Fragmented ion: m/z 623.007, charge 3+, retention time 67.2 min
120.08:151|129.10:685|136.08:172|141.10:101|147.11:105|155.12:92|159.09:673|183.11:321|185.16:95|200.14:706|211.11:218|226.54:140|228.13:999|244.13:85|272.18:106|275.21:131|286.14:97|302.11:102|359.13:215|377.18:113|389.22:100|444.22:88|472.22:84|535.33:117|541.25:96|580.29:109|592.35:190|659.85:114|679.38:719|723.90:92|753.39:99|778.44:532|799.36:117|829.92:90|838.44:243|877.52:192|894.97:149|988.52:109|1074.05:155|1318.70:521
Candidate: KGIEIAHNEKDSVLGEK
Reliability: 45%
Alternatives: LQTTYIDSVILHNPPR (10%); anything else (45%)
The fragments do not clearly separate these candidates.
Neutral mass: 1865.999 Da
Fragment matches (top candidate):
120.08:151 ?|129.10:685 y1-18|136.08:172 ?|141.10:101 b3-18^2|147.11:105 y1|155.12:92 ?|159.09:673 ?|183.11:321 ?|185.16:95 ?|200.14:706 ?|211.11:218 ?|226.54:140 ?|228.13:999 ?|244.13:85 ?|272.18:106 ?|275.21:131 ?|286.14:97 ?|302.11:102 ?|359.13:215 ?|377.18:113 ?|389.22:100 ?|444.22:88 ?|472.22:84 ?|535.33:117 ?|541.25:96 ?|580.29:109 ?|592.35:190 ?|659.85:114 ?|679.38:719 ?|723.90:92 ?|753.39:99 ?|778.44:532 ?|799.36:117 ?|829.92:90 ?|838.44:243 ?|877.52:192 ?|894.97:149 ?|988.52:109 ?|1074.05:155 ?|1318.70:521 ?

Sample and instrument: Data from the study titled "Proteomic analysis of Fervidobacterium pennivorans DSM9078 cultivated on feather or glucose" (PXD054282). Organism(s): Fervidobacterium pennivorans DSM 9078. Conditions of this sample: strain: DSM 9078; genome: CP003260. The peptides come from proteins digested with trypsin. These spectra were measured on Orbitrap Exploris 480.